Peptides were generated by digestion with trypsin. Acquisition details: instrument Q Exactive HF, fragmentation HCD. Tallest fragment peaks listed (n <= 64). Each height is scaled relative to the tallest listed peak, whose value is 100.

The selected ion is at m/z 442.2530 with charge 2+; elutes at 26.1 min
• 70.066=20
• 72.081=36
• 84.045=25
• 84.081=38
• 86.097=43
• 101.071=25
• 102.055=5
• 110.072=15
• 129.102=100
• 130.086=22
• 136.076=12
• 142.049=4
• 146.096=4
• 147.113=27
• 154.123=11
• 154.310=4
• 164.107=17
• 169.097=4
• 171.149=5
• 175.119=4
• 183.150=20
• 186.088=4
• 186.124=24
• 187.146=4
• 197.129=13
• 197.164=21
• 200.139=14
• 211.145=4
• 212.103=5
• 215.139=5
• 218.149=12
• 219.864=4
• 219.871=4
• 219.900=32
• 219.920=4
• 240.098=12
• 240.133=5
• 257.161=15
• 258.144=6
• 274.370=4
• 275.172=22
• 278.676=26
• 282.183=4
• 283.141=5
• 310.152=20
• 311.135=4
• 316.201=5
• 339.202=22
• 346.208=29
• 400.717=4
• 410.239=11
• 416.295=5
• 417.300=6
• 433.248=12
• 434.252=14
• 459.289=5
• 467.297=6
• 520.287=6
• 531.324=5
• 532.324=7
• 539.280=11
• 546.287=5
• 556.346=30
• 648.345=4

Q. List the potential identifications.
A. QGAAPIAGKA
Probability: 99%
Runners-up: none in contention

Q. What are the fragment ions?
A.
70.066: imm. P
84.045: imm. Q-NH3
84.081: imm. K-NH3
86.097: imm. L/I
101.071: a1
186.088: b2
200.139: y2-H2O
218.149: y2
240.098: b3-NH3
240.133: int AAP
257.161: y3-H2O
258.144: y3-NH3
275.172: y3
278.676: y6(2+)
282.183: int API
310.152: b4-H2O
311.135: b4-NH3
339.202: int PIAG
346.208: y4
433.248: p-H2O(2+)
459.289: y5
467.297: int PIAGK
520.287: b6-H2O
556.346: y6
648.345: b8-H2O

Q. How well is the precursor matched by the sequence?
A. The theoretical m/z is 442.2534, which gives an error of -1.0 ppm.

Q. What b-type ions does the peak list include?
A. b2.